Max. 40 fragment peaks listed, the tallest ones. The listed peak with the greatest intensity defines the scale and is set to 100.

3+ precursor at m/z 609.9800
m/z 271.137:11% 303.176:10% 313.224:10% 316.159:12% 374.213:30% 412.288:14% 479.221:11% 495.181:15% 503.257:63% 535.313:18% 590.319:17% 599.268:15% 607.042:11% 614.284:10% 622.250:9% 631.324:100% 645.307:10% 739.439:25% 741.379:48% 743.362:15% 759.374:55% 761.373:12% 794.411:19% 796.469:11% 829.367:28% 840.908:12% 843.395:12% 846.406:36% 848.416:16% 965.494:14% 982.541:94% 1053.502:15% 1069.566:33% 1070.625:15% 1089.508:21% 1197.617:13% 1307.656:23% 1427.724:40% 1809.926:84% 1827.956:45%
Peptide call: LKAVQAQGGESQQEAQR, 0.99
PTMs: none; Calculated mass: 1826.9235 Da; Mass error: -2.9 ppm; Intensity explained: 60%; Taxon: Homo sapiens; Order not shown by the fragments: L1-A3, Q5-Q7, G9-E10, Q16-R17
Annotated peaks:
303.176  y2
313.224  b3
316.159  y5++
374.213  y3
412.288  b4
479.221  y8-H2O++
503.257  y4
590.319  b12-H2O++
614.284  y5-NH3
631.324  y5
739.439  b7
759.374  y6
796.469  b8
829.367  y7-NH3
846.406  y7
965.494  b10-NH3
982.541  b10
1069.566  b11
1089.508  y10
1197.617  b12
1307.656  b13-H2O

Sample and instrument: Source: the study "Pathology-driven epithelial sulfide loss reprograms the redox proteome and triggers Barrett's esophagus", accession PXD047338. Sample: Homo sapiens. Experimental condition: material: esophageal biopsy. The digest was prepared with trypsin. Tandem mass spectra were obtained on timsTOF Pro 2.